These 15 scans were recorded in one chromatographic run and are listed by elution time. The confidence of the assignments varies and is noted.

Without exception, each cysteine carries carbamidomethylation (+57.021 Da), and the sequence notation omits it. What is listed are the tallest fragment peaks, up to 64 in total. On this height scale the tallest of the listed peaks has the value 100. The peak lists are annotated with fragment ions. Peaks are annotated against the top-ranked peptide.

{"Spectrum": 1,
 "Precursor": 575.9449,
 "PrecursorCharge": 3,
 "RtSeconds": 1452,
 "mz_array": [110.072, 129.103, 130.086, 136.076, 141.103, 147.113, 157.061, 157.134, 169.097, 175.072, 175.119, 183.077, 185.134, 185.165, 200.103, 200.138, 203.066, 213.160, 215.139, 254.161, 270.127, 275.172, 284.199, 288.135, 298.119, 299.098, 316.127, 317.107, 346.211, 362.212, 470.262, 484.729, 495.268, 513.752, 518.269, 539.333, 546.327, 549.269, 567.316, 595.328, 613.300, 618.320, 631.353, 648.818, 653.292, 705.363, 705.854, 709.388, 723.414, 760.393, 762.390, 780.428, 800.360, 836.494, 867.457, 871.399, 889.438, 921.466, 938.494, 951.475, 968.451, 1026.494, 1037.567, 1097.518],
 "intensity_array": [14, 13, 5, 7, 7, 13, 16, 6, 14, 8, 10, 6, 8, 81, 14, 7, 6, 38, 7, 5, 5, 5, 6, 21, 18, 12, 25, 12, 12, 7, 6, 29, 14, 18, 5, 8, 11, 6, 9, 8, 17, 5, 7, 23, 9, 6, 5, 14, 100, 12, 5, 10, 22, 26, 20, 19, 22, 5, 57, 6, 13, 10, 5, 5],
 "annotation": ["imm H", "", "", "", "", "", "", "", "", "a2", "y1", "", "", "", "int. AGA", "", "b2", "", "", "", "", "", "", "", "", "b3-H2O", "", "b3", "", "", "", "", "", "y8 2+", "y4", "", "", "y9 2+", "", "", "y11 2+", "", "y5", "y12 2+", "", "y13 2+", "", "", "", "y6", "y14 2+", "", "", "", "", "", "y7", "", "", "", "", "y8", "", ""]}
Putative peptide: N(deam)SNLAGAAHEELQQSR - 90%
Elemental formula: C69H112N24O28
Mass error: +2.9 ppm
Source protein: Prelamin-A/C (LMNA, A0AAA9SIS5)
Order not fixed by the main ion series: N1-S2, G6-A7, Q13-S15

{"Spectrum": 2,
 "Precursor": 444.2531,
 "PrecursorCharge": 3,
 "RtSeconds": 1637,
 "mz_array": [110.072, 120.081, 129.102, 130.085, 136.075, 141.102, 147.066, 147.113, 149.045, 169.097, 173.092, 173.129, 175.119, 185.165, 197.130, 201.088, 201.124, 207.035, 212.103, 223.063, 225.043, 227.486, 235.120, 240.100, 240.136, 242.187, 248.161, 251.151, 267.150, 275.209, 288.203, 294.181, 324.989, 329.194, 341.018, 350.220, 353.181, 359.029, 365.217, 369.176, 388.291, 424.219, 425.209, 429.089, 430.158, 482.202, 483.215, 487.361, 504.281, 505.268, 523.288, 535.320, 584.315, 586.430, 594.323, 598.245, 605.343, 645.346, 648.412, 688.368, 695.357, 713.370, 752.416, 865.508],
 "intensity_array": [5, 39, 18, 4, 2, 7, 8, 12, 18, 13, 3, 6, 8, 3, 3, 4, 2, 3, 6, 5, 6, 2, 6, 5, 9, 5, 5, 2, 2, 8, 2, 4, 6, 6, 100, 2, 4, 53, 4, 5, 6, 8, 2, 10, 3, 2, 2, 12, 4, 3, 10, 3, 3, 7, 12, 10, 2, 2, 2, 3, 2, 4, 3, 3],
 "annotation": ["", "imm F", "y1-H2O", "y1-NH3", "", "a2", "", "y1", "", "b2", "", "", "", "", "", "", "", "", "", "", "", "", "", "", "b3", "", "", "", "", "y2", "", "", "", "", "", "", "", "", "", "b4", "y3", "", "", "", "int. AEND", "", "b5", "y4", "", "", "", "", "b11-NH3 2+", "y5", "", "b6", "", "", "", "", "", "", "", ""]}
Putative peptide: (+26)-AAAENDFVVLKK - 85%
Mass error: +6.2 ppm
Source protein: KRT4 protein (KRT4, A4IFP2)
Order not fixed by the main ion series: A1-A2

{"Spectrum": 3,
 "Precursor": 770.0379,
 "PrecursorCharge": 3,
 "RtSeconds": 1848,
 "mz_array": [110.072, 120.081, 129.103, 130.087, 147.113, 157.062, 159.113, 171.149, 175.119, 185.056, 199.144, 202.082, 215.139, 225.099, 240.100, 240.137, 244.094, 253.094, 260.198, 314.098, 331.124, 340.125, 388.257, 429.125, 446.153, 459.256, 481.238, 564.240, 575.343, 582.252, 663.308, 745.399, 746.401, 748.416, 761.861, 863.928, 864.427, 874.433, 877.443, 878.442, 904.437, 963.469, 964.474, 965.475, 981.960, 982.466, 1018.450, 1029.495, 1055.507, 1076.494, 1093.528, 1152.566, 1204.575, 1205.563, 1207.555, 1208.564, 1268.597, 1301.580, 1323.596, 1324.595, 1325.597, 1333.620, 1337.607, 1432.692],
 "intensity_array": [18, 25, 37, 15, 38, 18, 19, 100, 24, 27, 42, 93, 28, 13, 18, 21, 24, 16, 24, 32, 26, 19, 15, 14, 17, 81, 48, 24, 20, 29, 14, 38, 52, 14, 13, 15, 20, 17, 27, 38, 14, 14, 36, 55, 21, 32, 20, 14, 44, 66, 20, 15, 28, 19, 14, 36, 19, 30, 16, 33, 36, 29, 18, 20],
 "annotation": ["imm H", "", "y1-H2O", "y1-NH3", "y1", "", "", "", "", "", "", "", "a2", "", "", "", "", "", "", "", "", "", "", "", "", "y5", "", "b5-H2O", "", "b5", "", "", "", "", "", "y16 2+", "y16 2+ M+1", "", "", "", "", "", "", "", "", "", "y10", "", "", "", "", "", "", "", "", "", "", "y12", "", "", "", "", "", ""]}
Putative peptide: EISHDPSLKPWTASYDPGSAK plus a sodium ion in place of a proton (+21.982 Da), site not determined - 40%

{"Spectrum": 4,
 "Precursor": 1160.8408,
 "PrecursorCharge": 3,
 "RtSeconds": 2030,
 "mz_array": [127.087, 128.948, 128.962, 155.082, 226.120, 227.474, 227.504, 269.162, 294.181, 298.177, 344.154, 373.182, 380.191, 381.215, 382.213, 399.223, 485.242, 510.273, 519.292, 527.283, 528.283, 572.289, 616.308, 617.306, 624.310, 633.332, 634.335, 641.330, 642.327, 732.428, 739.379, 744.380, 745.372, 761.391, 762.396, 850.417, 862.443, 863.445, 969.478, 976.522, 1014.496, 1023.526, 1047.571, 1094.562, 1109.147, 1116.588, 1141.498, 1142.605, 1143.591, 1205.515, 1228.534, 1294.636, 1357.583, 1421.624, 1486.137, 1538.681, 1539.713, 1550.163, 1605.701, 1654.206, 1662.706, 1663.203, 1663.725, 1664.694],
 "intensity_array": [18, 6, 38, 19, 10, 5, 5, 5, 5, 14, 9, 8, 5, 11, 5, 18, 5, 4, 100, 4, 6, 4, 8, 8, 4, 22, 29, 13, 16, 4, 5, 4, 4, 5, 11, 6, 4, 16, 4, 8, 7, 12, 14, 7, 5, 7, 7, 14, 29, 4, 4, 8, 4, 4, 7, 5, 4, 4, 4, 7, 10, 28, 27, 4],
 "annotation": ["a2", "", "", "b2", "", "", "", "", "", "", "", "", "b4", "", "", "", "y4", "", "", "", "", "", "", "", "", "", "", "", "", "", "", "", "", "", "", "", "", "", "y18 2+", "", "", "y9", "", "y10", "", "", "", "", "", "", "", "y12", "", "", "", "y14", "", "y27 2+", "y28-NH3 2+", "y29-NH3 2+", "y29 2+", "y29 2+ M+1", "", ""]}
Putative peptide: GPPQEEEEEEEEEEAAKEDAEAPGLRDHESL picked at isotope +2 - 90%
Elemental formula: C142H216N38O64
Source protein: Hepatoma-derived growth factor (HDGF, Q9XSK7)
Order not fixed by the main ion series: G1-P2, P3-Q4, E14-K17, E18-D19, A20-E21, P23-D27, H28-L31

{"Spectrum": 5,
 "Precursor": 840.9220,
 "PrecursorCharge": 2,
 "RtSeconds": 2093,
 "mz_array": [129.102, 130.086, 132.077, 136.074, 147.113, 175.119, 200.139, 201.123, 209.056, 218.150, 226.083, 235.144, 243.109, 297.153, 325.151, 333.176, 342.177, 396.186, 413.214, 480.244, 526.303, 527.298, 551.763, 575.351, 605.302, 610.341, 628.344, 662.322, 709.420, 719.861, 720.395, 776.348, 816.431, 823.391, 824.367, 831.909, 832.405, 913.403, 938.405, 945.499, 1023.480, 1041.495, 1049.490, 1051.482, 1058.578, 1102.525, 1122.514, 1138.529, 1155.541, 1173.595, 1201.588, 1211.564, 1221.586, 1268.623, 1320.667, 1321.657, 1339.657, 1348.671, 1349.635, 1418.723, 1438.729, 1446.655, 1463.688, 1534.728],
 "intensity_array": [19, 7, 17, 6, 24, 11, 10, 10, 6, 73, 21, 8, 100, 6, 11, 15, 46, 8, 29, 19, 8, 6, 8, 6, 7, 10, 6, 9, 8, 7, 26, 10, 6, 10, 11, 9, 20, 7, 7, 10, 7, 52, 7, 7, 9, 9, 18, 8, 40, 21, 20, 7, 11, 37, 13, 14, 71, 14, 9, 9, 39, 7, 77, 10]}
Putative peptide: no reliable match

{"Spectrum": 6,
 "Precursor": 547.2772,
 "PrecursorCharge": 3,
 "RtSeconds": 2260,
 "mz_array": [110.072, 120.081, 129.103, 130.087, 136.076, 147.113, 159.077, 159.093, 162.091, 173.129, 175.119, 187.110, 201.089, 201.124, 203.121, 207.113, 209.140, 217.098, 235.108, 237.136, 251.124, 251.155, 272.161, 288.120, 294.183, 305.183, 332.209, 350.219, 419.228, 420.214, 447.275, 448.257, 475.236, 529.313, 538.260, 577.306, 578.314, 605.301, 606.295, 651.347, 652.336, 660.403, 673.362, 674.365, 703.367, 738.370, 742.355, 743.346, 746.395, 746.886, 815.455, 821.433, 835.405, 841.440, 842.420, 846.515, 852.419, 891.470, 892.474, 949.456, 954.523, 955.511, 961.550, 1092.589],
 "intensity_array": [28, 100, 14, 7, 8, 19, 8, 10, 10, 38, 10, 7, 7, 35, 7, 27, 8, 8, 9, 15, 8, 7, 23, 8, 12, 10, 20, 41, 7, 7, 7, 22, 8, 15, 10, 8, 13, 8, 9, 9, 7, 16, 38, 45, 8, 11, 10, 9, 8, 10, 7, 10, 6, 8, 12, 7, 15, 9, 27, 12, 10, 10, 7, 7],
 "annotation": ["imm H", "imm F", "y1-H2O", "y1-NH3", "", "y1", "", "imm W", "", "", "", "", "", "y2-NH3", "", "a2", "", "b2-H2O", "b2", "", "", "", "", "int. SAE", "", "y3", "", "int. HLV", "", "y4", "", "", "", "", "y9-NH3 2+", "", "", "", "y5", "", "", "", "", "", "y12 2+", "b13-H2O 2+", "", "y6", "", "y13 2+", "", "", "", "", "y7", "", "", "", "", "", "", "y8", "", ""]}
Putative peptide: FSAELHLVHWN(deam)SAK - 85%
Elemental formula: C76H110N20O21
Mass error: -3.5 ppm
Order not fixed by the main ion series: A3-H6, S12-A13

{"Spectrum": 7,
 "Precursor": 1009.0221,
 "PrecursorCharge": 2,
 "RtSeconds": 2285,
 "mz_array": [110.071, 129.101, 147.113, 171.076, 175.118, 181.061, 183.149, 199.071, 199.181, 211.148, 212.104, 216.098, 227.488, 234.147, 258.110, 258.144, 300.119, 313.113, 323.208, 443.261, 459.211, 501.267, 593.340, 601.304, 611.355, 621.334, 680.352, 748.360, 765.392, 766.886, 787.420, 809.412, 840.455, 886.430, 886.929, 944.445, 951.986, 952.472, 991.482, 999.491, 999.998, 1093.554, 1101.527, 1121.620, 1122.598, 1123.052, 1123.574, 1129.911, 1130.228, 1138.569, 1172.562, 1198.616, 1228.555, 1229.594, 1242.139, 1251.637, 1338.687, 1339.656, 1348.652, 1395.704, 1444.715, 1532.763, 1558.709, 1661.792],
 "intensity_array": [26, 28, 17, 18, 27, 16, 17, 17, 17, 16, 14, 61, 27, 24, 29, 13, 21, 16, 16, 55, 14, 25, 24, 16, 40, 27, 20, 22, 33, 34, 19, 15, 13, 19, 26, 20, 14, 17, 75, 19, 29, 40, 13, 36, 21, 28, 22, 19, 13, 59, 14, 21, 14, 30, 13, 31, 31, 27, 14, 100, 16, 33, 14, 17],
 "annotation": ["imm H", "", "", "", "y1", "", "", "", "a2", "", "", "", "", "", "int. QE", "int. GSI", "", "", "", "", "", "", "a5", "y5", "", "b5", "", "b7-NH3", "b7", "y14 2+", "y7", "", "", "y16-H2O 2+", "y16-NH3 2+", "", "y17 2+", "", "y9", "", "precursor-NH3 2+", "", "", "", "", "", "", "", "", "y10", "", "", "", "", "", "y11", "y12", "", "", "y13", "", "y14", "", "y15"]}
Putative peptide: LLQEHGSIFGFSVSHTTR picked at isotope +1 - 99%
Elemental formula: C90H138N26O27
Source protein: Guanylate kinase (GUK1, P46195)
Order not fixed by the main ion series: L2-Q3, G10-F11, S12-V13, S14-T17

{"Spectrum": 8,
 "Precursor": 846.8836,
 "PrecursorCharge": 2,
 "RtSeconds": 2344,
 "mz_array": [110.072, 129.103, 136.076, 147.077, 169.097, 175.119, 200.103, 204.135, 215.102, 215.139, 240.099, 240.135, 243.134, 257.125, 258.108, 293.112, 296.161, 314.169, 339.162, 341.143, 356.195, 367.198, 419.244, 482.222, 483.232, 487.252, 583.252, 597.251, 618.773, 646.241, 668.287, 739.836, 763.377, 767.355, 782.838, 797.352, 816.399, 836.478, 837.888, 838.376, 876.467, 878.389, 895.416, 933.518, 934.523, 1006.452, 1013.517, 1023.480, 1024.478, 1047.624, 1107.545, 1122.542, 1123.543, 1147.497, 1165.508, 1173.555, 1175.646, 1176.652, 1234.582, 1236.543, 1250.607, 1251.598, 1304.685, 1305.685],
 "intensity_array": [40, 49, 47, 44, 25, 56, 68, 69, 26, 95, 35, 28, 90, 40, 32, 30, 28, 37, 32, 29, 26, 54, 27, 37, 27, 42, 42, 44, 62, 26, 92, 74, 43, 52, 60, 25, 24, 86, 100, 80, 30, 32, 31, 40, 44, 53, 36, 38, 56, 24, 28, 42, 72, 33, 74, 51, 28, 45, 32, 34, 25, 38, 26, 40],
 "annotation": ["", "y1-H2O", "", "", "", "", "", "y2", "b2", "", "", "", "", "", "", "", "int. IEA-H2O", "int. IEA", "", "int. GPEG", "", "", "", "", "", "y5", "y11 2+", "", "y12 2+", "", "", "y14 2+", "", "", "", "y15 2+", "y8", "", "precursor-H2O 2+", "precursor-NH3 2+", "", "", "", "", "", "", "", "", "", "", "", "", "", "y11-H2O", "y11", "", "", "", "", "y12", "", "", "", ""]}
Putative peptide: VDIEAPDVSLEGPEGK + a calcium ion in place of two protons (+37.947 Da) (site open) - 40%

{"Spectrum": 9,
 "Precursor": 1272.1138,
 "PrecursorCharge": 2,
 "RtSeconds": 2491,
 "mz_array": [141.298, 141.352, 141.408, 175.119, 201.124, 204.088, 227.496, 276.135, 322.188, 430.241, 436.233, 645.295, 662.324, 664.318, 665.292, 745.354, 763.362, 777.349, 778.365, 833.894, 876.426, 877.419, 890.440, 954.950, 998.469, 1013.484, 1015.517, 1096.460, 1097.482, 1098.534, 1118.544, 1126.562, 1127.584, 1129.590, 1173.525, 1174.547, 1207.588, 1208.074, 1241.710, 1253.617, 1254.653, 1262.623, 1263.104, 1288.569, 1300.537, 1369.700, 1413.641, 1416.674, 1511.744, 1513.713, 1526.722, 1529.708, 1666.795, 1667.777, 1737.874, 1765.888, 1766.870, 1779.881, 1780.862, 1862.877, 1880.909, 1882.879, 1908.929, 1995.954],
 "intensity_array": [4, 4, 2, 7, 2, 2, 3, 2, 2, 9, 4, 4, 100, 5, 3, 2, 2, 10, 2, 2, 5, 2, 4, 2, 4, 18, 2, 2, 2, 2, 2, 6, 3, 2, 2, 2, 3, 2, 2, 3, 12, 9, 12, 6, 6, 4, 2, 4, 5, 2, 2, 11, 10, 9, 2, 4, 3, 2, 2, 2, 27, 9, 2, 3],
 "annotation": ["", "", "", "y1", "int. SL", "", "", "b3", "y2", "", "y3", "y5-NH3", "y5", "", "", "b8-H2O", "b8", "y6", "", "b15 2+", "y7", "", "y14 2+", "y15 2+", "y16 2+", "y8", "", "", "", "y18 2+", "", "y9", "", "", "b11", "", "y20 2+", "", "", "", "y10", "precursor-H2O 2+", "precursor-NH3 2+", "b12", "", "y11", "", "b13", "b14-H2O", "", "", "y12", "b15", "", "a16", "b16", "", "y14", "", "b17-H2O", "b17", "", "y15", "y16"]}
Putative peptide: GAFASLSELHCDKLHVDPENFR picked at isotope +1 - 99%
Elemental formula: C111H168N32O35S
Order not fixed by the main ion series: G1-A2, S5-L6, L9-H10, P18-E19

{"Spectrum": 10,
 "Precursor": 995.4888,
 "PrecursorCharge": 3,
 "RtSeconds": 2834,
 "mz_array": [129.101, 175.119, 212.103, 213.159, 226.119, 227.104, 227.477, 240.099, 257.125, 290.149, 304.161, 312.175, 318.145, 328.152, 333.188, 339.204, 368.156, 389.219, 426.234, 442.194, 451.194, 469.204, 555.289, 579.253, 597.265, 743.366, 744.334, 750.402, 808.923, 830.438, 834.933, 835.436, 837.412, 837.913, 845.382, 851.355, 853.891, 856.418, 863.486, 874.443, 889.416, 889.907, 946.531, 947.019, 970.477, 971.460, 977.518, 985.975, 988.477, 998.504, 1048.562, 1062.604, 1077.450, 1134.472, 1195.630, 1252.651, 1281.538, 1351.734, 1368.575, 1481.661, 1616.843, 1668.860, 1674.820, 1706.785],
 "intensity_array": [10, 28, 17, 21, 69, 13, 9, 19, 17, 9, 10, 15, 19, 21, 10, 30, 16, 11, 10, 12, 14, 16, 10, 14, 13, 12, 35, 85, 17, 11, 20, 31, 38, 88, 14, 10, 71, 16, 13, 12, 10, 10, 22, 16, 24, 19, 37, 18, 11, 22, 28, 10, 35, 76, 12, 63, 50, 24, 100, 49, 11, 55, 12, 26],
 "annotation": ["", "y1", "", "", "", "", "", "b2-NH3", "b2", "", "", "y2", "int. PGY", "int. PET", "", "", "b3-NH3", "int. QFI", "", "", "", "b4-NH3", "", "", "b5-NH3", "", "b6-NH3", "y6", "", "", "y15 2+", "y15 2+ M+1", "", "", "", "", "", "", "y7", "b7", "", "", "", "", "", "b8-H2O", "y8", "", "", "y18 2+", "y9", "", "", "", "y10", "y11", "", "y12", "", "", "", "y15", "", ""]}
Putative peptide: QQQTQFIN(deam)PETPGYVGFANLPNQVHR - 25% / QQQTQFINPETPGYVGFANLPNQVHR picked at isotope +1 - 15%

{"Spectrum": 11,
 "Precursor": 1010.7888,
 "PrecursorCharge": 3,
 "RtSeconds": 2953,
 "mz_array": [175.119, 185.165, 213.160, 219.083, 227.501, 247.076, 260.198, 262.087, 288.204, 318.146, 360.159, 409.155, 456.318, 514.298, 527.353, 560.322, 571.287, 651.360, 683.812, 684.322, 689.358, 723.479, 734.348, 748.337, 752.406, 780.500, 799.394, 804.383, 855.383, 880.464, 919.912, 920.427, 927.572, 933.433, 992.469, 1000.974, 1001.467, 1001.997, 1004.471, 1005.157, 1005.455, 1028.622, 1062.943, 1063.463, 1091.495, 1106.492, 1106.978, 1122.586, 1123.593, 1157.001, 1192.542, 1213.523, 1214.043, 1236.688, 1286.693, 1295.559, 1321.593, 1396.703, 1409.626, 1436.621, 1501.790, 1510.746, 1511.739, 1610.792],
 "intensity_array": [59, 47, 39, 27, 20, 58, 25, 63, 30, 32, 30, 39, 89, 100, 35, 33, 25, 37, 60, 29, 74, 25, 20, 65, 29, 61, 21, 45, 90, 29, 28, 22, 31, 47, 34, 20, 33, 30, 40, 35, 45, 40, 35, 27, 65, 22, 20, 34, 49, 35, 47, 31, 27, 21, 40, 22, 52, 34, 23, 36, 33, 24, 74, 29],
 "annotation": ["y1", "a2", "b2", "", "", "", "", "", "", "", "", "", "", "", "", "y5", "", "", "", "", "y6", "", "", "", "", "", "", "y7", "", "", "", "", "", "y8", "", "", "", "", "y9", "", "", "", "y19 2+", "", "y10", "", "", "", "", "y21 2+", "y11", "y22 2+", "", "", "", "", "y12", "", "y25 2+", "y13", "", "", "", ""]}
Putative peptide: VLDNYLTSPLPDEVDETSAEDEGISQR, carrying a potassium ion in place of a proton (+37.956 Da) at an undetermined site - 90%

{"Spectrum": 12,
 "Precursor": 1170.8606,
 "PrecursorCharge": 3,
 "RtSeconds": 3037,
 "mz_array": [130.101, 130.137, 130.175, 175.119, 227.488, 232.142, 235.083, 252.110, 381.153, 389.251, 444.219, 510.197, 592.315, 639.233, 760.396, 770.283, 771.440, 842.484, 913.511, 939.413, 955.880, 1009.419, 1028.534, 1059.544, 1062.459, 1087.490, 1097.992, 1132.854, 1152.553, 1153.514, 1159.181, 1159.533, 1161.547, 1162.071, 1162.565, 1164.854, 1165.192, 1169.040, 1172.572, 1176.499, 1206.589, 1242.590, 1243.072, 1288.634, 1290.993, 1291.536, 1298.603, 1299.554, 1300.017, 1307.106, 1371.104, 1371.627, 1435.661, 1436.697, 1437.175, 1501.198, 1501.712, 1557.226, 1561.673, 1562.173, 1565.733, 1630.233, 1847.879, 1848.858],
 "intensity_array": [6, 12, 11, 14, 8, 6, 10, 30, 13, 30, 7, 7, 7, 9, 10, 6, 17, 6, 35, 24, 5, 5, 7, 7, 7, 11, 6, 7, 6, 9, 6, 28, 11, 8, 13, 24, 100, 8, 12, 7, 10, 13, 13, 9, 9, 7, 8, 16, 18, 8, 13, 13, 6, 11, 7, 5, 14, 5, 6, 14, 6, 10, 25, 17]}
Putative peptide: no reliable match

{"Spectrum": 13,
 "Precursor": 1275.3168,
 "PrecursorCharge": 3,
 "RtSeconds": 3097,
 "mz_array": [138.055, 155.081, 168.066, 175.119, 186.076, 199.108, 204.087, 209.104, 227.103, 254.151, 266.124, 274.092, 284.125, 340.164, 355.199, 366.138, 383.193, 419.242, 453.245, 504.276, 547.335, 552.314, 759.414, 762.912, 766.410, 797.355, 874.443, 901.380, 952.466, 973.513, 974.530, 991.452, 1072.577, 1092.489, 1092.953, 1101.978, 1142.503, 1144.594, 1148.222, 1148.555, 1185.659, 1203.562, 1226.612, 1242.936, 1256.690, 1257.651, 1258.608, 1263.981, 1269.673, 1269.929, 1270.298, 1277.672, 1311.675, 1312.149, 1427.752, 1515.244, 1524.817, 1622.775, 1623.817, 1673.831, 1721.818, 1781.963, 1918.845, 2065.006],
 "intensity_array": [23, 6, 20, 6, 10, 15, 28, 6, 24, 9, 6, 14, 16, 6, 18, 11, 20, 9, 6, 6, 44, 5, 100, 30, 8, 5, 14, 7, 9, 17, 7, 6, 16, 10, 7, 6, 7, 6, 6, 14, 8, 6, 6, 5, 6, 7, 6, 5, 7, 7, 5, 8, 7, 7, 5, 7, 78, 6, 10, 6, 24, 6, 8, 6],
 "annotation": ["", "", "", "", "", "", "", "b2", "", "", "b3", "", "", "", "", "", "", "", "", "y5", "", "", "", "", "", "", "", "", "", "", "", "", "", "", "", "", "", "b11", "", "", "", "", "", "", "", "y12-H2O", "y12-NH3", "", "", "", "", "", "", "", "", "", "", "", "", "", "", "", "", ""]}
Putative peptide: AHGLLDSHTVLQISSAKPSDAGTYVCLAQN(deam)ALGTAQK - 20% / AHGLLDSHTVLQISSAKPSDAGTYVCLAQNALGTAQK picked at isotope +1 - 20% / AHGLLDSHTVLQ(deam)ISSAKPSDAGTYVCLAQNALGTAQK - 5%

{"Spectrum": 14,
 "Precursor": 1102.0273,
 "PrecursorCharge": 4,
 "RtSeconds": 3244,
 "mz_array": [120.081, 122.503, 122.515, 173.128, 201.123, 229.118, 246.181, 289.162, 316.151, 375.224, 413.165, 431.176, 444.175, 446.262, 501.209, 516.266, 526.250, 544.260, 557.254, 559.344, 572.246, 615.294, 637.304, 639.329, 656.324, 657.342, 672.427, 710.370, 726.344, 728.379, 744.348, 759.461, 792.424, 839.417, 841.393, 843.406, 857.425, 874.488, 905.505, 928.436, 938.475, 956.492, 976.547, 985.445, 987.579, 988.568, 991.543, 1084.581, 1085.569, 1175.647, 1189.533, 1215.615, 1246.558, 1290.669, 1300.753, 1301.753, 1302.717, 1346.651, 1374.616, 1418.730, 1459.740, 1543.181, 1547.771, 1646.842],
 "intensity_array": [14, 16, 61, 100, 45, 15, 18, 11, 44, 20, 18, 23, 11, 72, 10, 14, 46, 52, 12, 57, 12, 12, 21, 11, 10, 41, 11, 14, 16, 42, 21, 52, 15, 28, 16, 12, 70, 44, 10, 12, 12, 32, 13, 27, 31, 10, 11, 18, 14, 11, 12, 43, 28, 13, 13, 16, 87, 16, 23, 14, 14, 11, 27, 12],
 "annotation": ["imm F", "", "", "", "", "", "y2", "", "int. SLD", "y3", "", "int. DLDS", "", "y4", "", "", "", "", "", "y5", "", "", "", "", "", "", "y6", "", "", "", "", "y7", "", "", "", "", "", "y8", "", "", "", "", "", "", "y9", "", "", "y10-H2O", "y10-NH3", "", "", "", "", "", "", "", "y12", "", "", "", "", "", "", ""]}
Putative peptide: MFFDAELSQMQTHVSDTSVVLSM(ox)DNNRSLDLDSIIAEVK picked at isotope +3 - 30% / MFFDAELSQM(ox)QTHVSDTSVVLSMDNNRSLDLDSIIAEVK picked at isotope +3 - 15% / MFFDAELSQMQTHVSDTSVVLSM(ox)DN(deam)NRSLDLDSIIAEVK picked at isotope +2 - 10% / MFFDAELSQMQTHVSDTSVVLSM(ox)DNN(deam)RSLDLDSIIAEVK picked at isotope +2 - 10%

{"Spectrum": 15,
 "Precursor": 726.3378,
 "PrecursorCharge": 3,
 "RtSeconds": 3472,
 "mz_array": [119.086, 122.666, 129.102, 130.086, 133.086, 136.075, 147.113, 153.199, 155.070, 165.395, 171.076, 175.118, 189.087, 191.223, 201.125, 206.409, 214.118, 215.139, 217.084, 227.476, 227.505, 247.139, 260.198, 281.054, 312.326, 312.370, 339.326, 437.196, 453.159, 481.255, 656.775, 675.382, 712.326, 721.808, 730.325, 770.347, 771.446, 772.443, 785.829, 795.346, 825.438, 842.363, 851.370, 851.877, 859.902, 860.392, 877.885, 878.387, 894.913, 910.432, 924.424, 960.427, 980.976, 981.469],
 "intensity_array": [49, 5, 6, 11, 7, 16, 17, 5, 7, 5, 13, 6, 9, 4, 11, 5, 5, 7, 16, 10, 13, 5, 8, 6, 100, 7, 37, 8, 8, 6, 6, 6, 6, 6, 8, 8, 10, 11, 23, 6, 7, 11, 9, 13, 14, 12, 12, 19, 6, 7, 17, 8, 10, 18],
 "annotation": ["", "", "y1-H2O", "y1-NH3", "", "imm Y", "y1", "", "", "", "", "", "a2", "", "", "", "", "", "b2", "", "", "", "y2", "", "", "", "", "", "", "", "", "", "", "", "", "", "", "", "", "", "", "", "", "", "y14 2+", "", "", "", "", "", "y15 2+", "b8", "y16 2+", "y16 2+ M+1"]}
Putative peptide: TDLEMQIESLNEELAYLK and a calcium ion in place of two protons (+37.947 Da), position not fixed by the fragments - 40%

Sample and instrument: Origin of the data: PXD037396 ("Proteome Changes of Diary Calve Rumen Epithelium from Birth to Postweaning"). Sample species: Bos taurus. Sample conditions: strain: Holstein; material: rumen epithelium. Protein digestion was performed with trypsin. Tandem mass spectra were obtained on Q Exactive HF by means of HCD fragmentation.